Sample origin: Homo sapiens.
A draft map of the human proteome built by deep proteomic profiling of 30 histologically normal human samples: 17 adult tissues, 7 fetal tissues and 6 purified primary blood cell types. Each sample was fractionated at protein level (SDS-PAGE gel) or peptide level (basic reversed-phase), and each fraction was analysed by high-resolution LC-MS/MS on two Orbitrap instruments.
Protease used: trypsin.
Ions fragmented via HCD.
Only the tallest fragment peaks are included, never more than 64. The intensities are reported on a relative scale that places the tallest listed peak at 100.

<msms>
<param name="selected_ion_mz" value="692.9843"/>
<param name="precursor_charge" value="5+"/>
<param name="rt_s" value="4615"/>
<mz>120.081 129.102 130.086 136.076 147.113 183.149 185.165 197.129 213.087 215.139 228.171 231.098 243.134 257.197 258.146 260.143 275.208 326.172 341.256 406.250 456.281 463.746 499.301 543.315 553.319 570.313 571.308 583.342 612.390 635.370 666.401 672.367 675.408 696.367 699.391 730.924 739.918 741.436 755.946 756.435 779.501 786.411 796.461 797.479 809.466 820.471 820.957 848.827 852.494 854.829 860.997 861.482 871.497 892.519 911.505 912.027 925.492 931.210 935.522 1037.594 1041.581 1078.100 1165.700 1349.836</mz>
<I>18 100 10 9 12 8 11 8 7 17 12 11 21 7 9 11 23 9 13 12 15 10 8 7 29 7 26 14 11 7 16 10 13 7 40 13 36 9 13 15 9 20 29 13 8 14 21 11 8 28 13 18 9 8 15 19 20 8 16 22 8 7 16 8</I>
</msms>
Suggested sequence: KVIDDTNITRLQLETEIEALKEELLFMKK, probability 99%
Modifications: none
Chemical formula: C154H262N38O49S
Theoretical neutral mass: 3459.8899 Da
Matched intensity: 68%
From protein: Keratin, type I cytoskeletal 18 (KRT18, P05783)
Location: 187-215
Species: Homo sapiens
Observed mass: 3459.885 Da
Order not shown by the fragments: K1-V2, T9-L11, A19-L20, K21-L24
Peaks accounted for:
- y1-H2O, 129.102
- b12++, 699.391
- y12++, 739.918
- y4, 553.319
- y13++, 796.461
- y21+++, 854.829
- b5, 571.308
- y2, 275.208
- LE internal, 243.134
- b7, 786.411
- imm F, 120.081
- IT internal, 215.139
- y5, 666.401
- y15++, 911.505
- b4, 456.281
- b14++, 820.471
- y9++, 583.342
- b3, 341.256
- y12-H2O++, 730.924
- y11++, 675.408
- b13++, 755.946
- y14++, 860.997
- b2, 228.171
- y1, 147.113
- y3, 406.250
- ET internal, 231.098
- MK internal, 260.143
- y1-NH3, 130.086
- b6, 672.367
- KE internal, 258.146
- TRLQ internal, 499.301
- y22+++, 892.519
- IT-H2O internal, 197.129
- b10-NH3++, 570.313
- a5, 543.315
- ET-H2O internal, 213.087
- b11++, 635.370
- y2-H2O, 257.197